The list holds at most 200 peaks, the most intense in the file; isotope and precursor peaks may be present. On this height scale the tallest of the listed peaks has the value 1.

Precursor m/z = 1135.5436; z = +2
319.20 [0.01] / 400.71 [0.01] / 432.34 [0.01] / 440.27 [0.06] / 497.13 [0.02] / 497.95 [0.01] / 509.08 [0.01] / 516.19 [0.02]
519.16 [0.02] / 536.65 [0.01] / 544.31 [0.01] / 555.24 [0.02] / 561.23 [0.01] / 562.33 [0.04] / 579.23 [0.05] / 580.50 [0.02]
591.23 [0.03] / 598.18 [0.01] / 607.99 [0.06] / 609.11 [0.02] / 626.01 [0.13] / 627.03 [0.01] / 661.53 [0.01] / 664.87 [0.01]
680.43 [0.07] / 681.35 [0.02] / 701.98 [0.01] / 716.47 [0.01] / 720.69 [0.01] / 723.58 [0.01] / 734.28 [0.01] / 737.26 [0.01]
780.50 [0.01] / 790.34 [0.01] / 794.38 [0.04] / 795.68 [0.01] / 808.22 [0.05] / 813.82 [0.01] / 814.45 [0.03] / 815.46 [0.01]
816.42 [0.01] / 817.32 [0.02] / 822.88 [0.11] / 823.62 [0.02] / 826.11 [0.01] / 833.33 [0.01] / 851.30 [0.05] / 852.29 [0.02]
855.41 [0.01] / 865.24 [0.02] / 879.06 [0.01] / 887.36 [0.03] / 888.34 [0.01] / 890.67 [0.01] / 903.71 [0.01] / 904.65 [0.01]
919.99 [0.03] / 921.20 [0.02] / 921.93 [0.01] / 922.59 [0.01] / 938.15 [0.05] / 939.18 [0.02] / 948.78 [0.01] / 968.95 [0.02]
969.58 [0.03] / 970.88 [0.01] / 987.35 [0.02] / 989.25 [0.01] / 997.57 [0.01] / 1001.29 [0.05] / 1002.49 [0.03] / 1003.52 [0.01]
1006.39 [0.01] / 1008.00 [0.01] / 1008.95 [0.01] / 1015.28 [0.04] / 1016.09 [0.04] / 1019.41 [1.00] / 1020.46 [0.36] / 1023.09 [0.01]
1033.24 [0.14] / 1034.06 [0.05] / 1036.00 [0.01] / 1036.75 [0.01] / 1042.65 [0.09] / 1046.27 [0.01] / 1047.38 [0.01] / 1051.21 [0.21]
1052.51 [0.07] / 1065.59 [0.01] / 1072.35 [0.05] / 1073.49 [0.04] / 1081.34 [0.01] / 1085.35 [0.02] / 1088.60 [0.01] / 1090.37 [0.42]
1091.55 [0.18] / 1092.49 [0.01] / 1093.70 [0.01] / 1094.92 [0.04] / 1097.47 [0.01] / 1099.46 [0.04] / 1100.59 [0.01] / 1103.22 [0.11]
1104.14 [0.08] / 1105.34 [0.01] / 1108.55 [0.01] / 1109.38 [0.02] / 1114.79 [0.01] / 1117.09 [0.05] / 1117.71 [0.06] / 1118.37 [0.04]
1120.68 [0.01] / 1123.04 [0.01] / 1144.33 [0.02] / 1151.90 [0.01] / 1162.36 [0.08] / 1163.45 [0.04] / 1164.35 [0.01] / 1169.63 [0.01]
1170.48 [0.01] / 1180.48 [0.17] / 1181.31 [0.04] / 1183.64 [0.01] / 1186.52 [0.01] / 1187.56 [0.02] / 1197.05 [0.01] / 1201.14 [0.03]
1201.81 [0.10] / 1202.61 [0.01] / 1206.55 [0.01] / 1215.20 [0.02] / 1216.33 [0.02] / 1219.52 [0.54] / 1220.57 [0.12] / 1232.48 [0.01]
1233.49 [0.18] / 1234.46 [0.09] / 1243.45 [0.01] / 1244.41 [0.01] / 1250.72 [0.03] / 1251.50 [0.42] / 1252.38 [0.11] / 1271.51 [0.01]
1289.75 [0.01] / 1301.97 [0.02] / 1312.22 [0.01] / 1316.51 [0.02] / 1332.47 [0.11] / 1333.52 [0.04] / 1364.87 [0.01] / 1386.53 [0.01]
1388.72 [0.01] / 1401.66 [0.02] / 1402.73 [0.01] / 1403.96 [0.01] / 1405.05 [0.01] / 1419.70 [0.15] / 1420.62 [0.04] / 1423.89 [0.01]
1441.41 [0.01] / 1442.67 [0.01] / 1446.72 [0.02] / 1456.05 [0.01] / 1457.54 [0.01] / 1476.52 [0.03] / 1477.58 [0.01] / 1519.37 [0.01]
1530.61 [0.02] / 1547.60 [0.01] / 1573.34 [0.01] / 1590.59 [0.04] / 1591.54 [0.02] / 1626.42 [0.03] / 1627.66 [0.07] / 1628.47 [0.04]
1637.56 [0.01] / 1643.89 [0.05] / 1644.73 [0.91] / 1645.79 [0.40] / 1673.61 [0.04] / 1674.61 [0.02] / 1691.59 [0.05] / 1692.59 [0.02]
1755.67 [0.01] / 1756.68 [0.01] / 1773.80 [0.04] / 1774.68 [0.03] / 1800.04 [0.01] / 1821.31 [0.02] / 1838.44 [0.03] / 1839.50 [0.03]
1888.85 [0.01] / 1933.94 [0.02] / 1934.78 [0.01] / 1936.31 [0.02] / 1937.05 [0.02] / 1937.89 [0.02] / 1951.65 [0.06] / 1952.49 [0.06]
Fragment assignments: y5 = 579.23, y6 = 680.43, y7 = 794.38, y9 = 1019.41, y10 = 1090.37, y11 = 1219.52, y12 = 1332.47, y13 = 1419.70, y15 = 1644.73, y15++ = 822.88, y16 = 1773.80, y16++ = 887.36, y18++ = 1042.65, b5 = 626.01, b7 = 851.30, b8 = 938.15, b9 = 1051.21, b10 = 1180.48, b11 = 1251.50, b13 = 1476.52, b14 = 1590.59, b15 = 1691.59, b17 = 1951.65, y5-NH3 = 562.33, y10-H2O = 1072.35, y14-NH3 = 1530.61, y15-NH3 = 1627.66, b9-H2O = 1033.24, b10-H2O = 1162.36, b11-H2O = 1233.49, b15-H2O = 1673.61, b5 isotope = 627.03, y6 isotope = 681.35, b7 isotope = 852.29, b8 isotope = 939.18, y9 isotope = 1020.46, b9-H2O isotope = 1034.06, y10 isotope = 1091.55, b10 isotope = 1181.31, y11 isotope = 1220.57, b11 isotope = 1252.38, y12 isotope = 1333.52, y13 isotope = 1420.62, b13 isotope = 1477.58, b14 isotope = 1591.54, y15-NH3 isotope = 1628.47, y15 isotope = 1645.79, b15 isotope = 1692.59, y16 isotope = 1774.68, b17 isotope = 1952.49
Likeliest peptide: SVM[+15.9949]YEPQSIEAPQNTFIDGK
Estimated probability: 0.99
Elemental formula: C99H152N24O35S
Calculated monoisotopic mass: 2269.0573 Da
Precursor error: +6.8 ppm
Intensity explained: 70%
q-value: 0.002
Source protein: Adherence protein, chitin-binding domain (lp_1697, F9UP60)
Location: 62-81
Precursor neutral mass: 2269.073 Da
Peptide ends: one end was not made by the enzyme

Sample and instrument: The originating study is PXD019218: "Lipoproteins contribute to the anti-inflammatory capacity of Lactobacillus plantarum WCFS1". Species sampled: Lactiplantibacillus plantarum WCFS1. Experimental condition: strain: WCFS1; material: culture supernatant proteins; medium: chemically defined medium; extract: TCA precipitation, SDS-PAGE gel slices; genotype: lgt deletion mutant; fraction: gel slice 5. The digest was prepared with trypsin. Mass spectrometer: LTQ Orbitrap. Fragmentation method: CID. Fragment m/z values are accurate only to about 0.5.